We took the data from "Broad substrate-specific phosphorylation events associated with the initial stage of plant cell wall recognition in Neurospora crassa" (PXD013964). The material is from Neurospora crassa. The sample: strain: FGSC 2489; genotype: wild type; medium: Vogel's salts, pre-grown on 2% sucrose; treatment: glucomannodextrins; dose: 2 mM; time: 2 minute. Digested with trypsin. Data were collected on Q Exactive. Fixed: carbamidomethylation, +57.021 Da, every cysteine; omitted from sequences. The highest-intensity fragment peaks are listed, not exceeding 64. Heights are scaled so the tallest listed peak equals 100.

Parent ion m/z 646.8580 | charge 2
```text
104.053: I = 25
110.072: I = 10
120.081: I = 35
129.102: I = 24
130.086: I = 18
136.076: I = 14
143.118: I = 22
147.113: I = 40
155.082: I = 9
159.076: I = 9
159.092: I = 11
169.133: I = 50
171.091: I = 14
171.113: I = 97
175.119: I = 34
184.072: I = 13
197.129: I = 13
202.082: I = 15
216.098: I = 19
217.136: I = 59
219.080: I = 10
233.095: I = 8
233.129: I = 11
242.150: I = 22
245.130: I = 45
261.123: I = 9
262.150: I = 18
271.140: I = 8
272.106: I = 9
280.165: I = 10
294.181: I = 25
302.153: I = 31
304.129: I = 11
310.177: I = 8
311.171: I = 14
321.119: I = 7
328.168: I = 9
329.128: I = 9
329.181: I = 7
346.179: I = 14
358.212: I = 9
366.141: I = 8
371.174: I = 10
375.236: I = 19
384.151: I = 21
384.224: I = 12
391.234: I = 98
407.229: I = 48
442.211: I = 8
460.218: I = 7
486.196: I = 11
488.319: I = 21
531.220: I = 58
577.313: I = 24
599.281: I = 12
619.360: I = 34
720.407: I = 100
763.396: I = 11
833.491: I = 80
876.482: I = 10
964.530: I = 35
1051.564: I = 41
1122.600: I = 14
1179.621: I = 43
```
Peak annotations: 175.119 [y1 +R], 262.150 [y2 +S], 375.236 [y3 +L], 488.319 [y4 +I], 619.360 [y5 +M], 720.407 [y6 +T], 833.491 [y7 +L], 964.530 [y8 +M], 1051.564 [y9 +S], 1122.600 [y10 +A], 1179.621 [y11 +G], 171.113 [b2 +IG], 242.150 [b3 +A], 329.181 [b4 +S], 460.218 [b5 +M], 358.212 [y3-NH3], 311.171 [b4-H2O], 442.211 [b5-H2O], 143.118 [a2], 159.076 [AS internal], 216.098 [GAS internal], 217.136 [ML-CO internal], 219.080 [SM internal], 233.095 [TM internal], 245.130 [ML internal], 328.168 [MLT-H2O internal], 346.179 [MLT internal], 104.053 [imm M]
Candidate: IGASMLTMILSR
Match confidence: near certain, 99%
Other candidates: -
Modifications: none
Monoisotopic mass: 1291.6992 Da
Matched intensity: 53%
Bonds covered: 11 of 11
Protein match: Topisomerase II associated protein (NCU06540, Q7S9I6)
Location: 703-714
Organism: Neurospora crassa
Order not shown by the fragments: none